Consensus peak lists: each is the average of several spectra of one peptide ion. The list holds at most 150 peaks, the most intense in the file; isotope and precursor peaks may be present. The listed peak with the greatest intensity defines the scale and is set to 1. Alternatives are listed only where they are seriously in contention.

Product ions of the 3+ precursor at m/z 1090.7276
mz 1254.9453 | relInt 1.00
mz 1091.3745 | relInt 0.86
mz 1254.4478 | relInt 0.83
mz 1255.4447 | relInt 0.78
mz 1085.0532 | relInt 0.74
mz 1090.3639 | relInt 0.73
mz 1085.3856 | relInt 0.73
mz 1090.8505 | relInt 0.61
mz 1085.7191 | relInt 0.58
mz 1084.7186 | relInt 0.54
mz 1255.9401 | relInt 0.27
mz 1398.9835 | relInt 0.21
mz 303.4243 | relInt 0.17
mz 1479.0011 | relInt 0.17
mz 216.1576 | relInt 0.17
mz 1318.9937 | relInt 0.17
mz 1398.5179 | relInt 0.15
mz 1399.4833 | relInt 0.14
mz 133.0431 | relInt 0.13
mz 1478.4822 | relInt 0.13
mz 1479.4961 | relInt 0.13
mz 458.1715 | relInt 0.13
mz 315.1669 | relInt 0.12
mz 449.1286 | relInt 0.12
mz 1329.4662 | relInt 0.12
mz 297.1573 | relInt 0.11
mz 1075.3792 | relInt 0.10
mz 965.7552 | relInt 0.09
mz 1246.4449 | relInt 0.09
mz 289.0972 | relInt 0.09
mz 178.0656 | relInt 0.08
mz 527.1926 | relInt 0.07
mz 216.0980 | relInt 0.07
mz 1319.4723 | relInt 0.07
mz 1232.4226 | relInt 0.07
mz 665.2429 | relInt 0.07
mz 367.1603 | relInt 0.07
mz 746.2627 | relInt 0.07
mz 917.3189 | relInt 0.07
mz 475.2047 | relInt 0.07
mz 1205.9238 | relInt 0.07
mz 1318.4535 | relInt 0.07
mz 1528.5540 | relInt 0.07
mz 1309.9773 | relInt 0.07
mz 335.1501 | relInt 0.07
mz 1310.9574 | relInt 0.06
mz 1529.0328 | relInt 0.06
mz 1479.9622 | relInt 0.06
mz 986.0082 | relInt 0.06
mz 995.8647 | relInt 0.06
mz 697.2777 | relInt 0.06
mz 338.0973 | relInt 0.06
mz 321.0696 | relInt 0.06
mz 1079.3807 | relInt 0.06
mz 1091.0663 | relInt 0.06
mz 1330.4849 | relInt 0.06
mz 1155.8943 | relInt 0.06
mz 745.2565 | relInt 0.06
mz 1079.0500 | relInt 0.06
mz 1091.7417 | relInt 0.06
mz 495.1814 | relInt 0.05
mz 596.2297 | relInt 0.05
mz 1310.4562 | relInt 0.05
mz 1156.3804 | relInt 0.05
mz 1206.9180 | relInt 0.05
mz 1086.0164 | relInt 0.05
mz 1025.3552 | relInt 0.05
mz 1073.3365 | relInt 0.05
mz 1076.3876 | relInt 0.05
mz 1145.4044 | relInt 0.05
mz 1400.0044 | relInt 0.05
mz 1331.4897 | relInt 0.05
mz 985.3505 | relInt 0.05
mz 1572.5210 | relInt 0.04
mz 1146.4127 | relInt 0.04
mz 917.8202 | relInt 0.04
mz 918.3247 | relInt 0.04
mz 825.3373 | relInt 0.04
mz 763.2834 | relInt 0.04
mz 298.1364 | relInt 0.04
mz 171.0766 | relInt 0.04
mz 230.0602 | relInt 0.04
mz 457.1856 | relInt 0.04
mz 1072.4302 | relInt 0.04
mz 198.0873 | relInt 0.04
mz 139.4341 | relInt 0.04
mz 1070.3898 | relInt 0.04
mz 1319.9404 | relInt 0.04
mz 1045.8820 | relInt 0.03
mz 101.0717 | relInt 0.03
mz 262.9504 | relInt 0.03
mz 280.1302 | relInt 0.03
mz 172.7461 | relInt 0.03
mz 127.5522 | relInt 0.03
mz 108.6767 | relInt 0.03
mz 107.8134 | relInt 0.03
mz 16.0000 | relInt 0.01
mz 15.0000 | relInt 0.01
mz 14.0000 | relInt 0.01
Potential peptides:
#1 QSVC(+57.02)C(+57.02)QPTC(+57.02)C(+57.02)RPSC(+57.02)C(+57.02)PSC(+57.02)C(+57.02)QTTC(+57.02)C(+57.02)R (high)
Mods: carbamidomethylation on C4, carbamidomethylation on C5, carbamidomethylation on C9, carbamidomethylation on C10, carbamidomethylation on C14, carbamidomethylation on C15, carbamidomethylation on C18, carbamidomethylation on C19, carbamidomethylation on C23 and carbamidomethylation on C24
Calculated mass: 3269.1608 Da
Bonds covered: 18 of 24
Order taken from the database: Q1-S2, T8-C9, C10-R11, P12-C14, C24-R25
Labelled peaks: 335.15 y2, 495.18 y3, 596.23 y4, 697.28 y5, 825.34 y6, 985.35 y7, 1145.40 y8, 1232.42 y9, 1329.47 y10, 665.24 y10++, 745.26 y11++, 917.32 y14++, 1075.38 y16++, 1205.92 y18++, 1254.45 y19++, 1318.45 y20++, 1398.52 y21++, 1478.48 y22++, 986.01 y22+++, 216.10 b2, 315.17 b3, 475.20 b4, 763.28 b6, 1309.98 y20-NH3++, 198.09 b2-H2O, 297.16 b3-H2O, 298.14 b3-NH3, 457.19 b4-H2O, 458.17 b4-NH3, 746.26 b6-NH3, 101.07 a1, 1084.72 prec-H2O+++, 289.10 internal-C(+57.02)Q, 321.07 internal-C(+57.02)C(+57.02), 449.13 internal-C(+57.02)C(+57.02)Q, 133.04 C(cam) immonium, 917.82 y14++ 13C, 918.32 y14++ 13C2, 1085.05 prec-H2O+++ 13C, 1085.39 prec-H2O+++ 13C2, 1085.72 prec-H2O+++ 13C3, 1146.41 y8 13C, 1254.95 y19++ 13C, 1255.44 y19++ 13C2, 1255.94 y19++ 13C3, 1330.48 y10 13C, 1331.49 y10 13C2, 1479.00 y22++ 13C, 1479.50 y22++ 13C2

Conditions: Species of origin: Escherichia coli. Ion dissociation was performed by HCD.